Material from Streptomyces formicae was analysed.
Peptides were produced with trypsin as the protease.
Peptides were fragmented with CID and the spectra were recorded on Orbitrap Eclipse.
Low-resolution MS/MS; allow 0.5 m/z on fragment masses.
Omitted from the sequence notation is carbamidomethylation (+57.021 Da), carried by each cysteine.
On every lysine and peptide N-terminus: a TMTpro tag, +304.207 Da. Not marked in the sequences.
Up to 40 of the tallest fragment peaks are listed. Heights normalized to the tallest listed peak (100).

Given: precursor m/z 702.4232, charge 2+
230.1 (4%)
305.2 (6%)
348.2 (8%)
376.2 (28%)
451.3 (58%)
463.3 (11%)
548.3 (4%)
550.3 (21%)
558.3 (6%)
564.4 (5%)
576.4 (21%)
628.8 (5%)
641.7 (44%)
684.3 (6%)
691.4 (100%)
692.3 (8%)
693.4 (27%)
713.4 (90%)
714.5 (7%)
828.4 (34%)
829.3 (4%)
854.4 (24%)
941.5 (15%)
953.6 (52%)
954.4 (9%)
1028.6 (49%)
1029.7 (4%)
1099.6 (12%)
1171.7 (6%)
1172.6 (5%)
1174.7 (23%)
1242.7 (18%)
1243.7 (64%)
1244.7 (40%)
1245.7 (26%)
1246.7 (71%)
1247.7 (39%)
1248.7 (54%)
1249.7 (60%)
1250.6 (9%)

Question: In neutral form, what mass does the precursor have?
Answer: 1402.832 Da, obtained as 2 × (m/z − 1.00728).

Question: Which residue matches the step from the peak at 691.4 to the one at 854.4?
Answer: The gap comes to 163.0. The residue that fits is tyrosine (Y), residue mass 163.1.

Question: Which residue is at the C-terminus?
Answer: It is lysine (K).

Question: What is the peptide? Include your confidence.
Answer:
1. ASIDYVK [99%]

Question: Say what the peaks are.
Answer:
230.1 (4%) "?"
305.2 (6%) "?"
348.2 (8%) "a1"
376.2 (28%) "b1"
451.3 (58%) "y1"
463.3 (11%) "b2"
548.3 (4%) "a3"
550.3 (21%) "y2"
558.3 (6%) "b3-H2O"
564.4 (5%) "?"
576.4 (21%) "b3"
628.8 (5%) "?"
641.7 (44%) "?"
684.3 (6%) "?"
691.4 (100%) "b4"
692.3 (8%) "b4 iso1"
693.4 (27%) "precursor-H2O²⁺"
713.4 (90%) "y3"
714.5 (7%) "y3 iso1"
828.4 (34%) "y4"
829.3 (4%) "y4 iso1"
854.4 (24%) "b5"
941.5 (15%) "y5"
953.6 (52%) "b6"
954.4 (9%) "b6 iso1"
1028.6 (49%) "y6"
1029.7 (4%) "y6 iso1"
1099.6 (12%) "?"
1171.7 (6%) "?"
1172.6 (5%) "?"
1174.7 (23%) "?"
1242.7 (18%) "?"
1243.7 (64%) "?"
1244.7 (40%) "?"
1245.7 (26%) "?"
1246.7 (71%) "?"
1247.7 (39%) "?"
1248.7 (54%) "?"
1249.7 (60%) "?"
1250.6 (9%) "?"